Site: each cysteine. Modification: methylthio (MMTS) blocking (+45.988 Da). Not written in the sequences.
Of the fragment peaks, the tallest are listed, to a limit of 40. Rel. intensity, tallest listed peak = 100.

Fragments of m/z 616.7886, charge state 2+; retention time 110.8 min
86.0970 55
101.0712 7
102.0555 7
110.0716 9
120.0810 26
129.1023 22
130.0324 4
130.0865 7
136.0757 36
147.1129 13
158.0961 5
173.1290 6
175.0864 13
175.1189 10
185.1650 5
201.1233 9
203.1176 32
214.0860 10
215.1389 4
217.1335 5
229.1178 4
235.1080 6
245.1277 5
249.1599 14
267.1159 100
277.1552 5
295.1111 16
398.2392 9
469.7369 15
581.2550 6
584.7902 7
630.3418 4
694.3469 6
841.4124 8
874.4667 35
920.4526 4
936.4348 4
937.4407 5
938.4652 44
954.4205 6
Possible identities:
  M[Oxidation]FPFIM[Oxidation]EGTK | 0.99
Modified residues: oxidation on M1 and oxidation on M6
Molecular formula: C56H85N11O16S2
Precursor error: +0.8 ppm
Bond coverage: 5 of 9
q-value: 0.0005
Source protein: Cytoskeleton-associated protein 5 (CKAP5, Q14008)
Protein positions: 1325-1334
Organism: Homo sapiens
Precursor neutral mass: 1231.563 Da
Residues whose order the peaks leave open: M1-F2, M6-T9
Assignments: 86.0970 [imm L/I] | 102.0555 [imm E] | 120.0810 [imm F] | 129.1023 [y1-H2O] | 130.0865 [y1-NH3] | 147.1129 [y1] | 217.1335 [int(FP-CO)] | 245.1277 [int(FP)] | 267.1159 [a2] | 295.1111 [b2] | 469.7369 [y8²⁺] | 581.2550 [y5] | 584.7902 [precursor-CH4SO²⁺] | 630.3418 [y6-CH4SO] | 694.3469 [y6] | 841.4124 [y7] | 874.4667 [y8-CH4SO] | 920.4526 [y8-H2O] | 938.4652 [y8]

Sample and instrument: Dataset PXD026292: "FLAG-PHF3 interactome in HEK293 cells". Source species: Homo sapiens. The study identifies PHF3 as a reader of the phosphorylated RNA polymerase II C-terminal domain and a regulator of transcription and mRNA stability. This dataset maps the PHF3 interactome: FLAG-tagged PHF3 was transiently expressed in HEK293T cells and immunoprecipitated with anti-FLAG beads, with empty-vector immunoprecipitations as controls, across several independent experiments. The sample: strain: HEK293T; material: cells (anti-FLAG immunoprecipitate); time: 48 h after transfection. The peptides result from digestion with trypsin. Fragment spectra were generated by HCD and measured on Q Exactive.